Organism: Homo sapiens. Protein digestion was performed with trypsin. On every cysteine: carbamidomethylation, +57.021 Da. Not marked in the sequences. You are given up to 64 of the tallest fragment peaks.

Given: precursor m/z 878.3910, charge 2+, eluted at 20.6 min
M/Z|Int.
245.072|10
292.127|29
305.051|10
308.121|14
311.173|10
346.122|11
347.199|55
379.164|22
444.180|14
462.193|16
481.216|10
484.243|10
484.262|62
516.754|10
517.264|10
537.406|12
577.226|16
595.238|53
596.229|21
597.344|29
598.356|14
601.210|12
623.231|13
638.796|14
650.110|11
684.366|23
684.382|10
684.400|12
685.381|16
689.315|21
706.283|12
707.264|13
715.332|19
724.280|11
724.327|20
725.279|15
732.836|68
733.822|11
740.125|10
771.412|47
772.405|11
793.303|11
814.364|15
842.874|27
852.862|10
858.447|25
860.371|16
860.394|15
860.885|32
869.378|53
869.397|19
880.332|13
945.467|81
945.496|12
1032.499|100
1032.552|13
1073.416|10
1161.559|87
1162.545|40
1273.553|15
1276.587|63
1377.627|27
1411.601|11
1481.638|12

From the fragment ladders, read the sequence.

Precursor record: m/z 878.3910 | charge 2+ | neutral mass 1754.767 Da.

y series (read from the C-terminus; start 19.018, water plus a proton):
y(n) 347.199: +328.181 = a gap, left open
y(n) 484.262: +137.063 = H
y(n) 597.344: +113.082 = L/I
y(n) 684.382: +87.038 = S
y(n) 771.412: +87.030 = S
y(n) 858.447: +87.035 = S
y(n) 945.467: +87.020 = S
y(n) 1032.499: +87.032 = S
y(n) 1161.559: +129.060 = E
y(n) 1276.587: +115.028 = D
y(n) 1377.627: +101.040 = T
From the final y ion to the whole peptide (MH+): 378.15 = a gap, left open

b series, N-terminal residue first, counted from a proton (1.007):
b(n) 292.127: +291.120 = tentatively Q + Y, order unknown
b(n) 379.164: +87.037 = S
b(n) 595.238: +216.074 = tentatively D + T, or E + S, order unknown
b(n) 724.280: +129.042 = E

Reading, N- to C-terminus: [291.120]STDESSSSSLH[328.181] (unresolved stretches are given as masses). Leu and Ile weigh the same, so both are written L.

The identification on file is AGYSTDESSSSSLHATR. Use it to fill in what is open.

The gap of 291.120 is AGY, calculated 291.122.
The gap of 328.181 is ATR, calculated 328.186.
Peptide mass: 1754.771 Da (calculated).

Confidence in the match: 0.99
Peak assignments: b3 (292.127); internal TDE (346.122); y3 (347.199); b4 (379.164); b5-H2O (462.193); y4 (484.262); y10++ (516.754); b6-H2O (577.226); b6 (595.238); y5 (597.344); y12++ (638.796); y6 (684.382); y13++ (689.315); b7 (724.280); y14-NH3++ (724.327); y14++ (732.836); y7 (771.412); b8-H2O (793.303); y15++ (814.364); y16++ (842.874); y8 (858.447); precursor-H2O++ (869.378); b9-H2O (880.332); y9 (945.467); y10 (1032.499); y11 (1161.559); y12 (1276.587); y13 (1377.627)